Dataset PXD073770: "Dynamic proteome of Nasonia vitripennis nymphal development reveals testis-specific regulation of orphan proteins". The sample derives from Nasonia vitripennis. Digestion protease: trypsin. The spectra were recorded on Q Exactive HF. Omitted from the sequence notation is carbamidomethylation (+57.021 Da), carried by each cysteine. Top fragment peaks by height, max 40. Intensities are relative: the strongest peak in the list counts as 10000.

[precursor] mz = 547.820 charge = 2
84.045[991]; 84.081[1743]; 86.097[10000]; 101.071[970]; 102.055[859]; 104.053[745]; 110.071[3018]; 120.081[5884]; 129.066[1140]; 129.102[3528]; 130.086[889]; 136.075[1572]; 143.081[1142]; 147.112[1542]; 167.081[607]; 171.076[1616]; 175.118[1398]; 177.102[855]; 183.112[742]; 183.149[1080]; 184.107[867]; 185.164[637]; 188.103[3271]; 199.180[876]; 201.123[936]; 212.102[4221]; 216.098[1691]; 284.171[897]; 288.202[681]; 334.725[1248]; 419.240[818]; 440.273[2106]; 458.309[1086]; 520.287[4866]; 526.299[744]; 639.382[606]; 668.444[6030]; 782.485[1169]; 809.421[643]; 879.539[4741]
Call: NTPNPLGILR, 99%
Modified residues: none | Chemical formula: C48H83N15O14 | Calculated monoisotopic mass: 1093.6244 Da | Share of listed intensity explained: 49% | Backbone bonds with an ion: 6 of 9 | Order not fixed by the main ion series: N1-T2, P5-L6, G7-I8
Fragment annotation:
84.045[991] = unknown; 84.081[1743] = unknown; 86.097[10000] = imm(L/I); 101.071[970] = unknown; 102.055[859] = unknown; 104.053[745] = unknown; 110.071[3018] = unknown; 120.081[5884] = unknown; 129.066[1140] = unknown; 129.102[3528] = unknown; 130.086[889] = unknown; 136.075[1572] = unknown; 143.081[1142] = unknown; 147.112[1542] = unknown; 167.081[607] = unknown; 171.076[1616] = unknown; 175.118[1398] = y1; 177.102[855] = unknown; 183.112[742] = unknown; 183.149[1080] = unknown; 184.107[867] = internal PN-CO; 185.164[637] = unknown; 188.103[3271] = a2; 199.180[876] = unknown; 201.123[936] = unknown; 212.102[4221] = internal PN; 216.098[1691] = b2; 284.171[897] = unknown; 288.202[681] = y2; 334.725[1248] = y6(2+); 419.240[818] = unknown; 440.273[2106] = y8(2+); 458.309[1086] = y4; 520.287[4866] = unknown; 526.299[744] = unknown; 639.382[606] = unknown; 668.444[6030] = y6; 782.485[1169] = y7; 809.421[643] = unknown; 879.539[4741] = y8